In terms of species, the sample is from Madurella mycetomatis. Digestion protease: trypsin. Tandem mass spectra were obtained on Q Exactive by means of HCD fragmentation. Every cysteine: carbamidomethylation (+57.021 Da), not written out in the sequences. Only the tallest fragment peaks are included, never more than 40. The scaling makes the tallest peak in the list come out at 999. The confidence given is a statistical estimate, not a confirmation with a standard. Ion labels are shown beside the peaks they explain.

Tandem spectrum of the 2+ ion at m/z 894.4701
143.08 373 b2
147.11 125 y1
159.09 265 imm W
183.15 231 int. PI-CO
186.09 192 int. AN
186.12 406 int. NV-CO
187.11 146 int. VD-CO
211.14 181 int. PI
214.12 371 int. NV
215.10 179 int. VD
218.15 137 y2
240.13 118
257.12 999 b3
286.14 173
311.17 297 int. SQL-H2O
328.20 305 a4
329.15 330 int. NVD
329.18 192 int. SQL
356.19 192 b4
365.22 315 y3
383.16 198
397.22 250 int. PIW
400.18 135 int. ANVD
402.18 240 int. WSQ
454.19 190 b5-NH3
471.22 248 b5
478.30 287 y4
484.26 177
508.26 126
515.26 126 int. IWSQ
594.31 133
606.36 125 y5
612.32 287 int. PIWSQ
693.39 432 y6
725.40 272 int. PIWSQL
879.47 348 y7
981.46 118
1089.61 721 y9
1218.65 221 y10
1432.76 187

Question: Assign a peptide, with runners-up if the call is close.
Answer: AANVDVEPIWSQLFAK
Chance of being right: 99%

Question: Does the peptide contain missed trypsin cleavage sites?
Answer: No missed sites.